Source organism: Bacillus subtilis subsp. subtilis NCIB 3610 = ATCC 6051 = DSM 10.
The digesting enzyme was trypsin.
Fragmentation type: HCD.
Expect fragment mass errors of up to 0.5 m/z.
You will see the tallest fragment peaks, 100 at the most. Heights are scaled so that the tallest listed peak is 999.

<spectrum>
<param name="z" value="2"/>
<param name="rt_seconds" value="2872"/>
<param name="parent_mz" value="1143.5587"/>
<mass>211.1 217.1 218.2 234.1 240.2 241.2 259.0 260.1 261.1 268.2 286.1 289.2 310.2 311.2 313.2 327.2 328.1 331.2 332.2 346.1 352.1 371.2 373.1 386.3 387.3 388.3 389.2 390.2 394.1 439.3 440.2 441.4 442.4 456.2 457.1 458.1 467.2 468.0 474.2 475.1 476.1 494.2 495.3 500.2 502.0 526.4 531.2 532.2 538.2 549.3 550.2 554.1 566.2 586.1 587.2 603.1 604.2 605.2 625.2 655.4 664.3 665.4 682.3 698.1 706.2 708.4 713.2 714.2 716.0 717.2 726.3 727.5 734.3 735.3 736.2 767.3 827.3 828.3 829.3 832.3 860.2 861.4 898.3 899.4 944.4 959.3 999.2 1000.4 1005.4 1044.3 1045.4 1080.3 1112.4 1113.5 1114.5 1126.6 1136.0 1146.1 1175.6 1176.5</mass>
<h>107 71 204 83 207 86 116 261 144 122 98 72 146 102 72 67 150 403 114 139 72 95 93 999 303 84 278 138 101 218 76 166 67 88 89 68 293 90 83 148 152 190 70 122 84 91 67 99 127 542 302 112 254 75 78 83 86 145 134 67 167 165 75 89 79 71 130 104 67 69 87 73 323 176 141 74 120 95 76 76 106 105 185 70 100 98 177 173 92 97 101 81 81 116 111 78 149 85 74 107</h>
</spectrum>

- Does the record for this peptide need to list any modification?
  No modifications to list.

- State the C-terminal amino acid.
  Lysine, i.e. K.

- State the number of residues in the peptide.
  20 residues in total.

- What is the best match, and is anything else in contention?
  * MKESEEPIVMLTAYDYPAAK: 99%

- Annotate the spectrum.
  218.2 is y2 | 260.1 is b2 | 289.2 is y3 | 371.2 is b3-H2O | 386.3 is y4 | 387.3 is y4 13C | 389.2 is b3 | 476.1 is b4 | 531.2 is y5-H2O | 532.2 is y5-NH3 | 549.3 is y5 | 587.2 is b5-H2O | 605.2 is b5 | 664.3 is y6 | 706.2 is a6 | 717.2 is b6-NH3 | 734.3 is b6 | 735.3 is b6 13C | 827.3 is y7 | 898.3 is y8 | 899.4 is y8 13C | 944.4 is b8 | 1112.4 is y10

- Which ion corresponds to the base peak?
  Ion: y4. m/z: 386.3. Corresponds to the last 4 residues (PAAK), charge 1+.

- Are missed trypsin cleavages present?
  1 missed: after K2.